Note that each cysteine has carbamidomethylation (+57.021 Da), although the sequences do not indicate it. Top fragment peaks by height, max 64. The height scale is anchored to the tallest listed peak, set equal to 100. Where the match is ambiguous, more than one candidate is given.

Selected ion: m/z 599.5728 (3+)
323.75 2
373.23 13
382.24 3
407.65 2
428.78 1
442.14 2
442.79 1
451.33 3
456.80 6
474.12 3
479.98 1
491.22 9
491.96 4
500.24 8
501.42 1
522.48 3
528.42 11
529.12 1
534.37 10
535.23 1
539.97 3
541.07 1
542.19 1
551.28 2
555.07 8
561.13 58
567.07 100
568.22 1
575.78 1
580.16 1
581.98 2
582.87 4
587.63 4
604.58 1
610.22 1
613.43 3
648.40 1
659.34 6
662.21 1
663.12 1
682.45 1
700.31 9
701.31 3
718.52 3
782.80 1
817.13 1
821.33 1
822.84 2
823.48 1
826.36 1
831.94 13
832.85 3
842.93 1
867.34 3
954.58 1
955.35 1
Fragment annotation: 474.12 -> y(4); 700.31 -> y(6); 867.34 -> y(7); 659.34 -> y(11)^2+; 382.24 -> b(3)-H3PO4; 323.75 -> b(5)-H3PO4^2+; 456.80 -> b(7)-H2O^2+; 500.24 -> b(8)-H3PO4^2+; 613.43 -> b(10)-H3PO4^2+; 567.07 -> precursor-H3PO4^3+; 701.31 -> y(6) isotope
Best candidate: RRS(ph)PS(ph)VSS(ph)PEPTEK (confidence 55%); else RRS(ph)PS(ph)VS(ph)SPEPTEK (confidence 10%)
These differ only in where the modification sits.
Observed mass: 1795.697 Da

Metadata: The material is from Mus musculus. Sample details: run type: fraction series; material: testis; extract: phosphopeptides, SCX-IMAC enrichment; fraction: 11. The enzyme used for digestion was trypsin. Note that the data were acquired on LTQ Orbitrap with CID fragmentation. Low-resolution MS/MS; allow 0.5 m/z on fragment masses.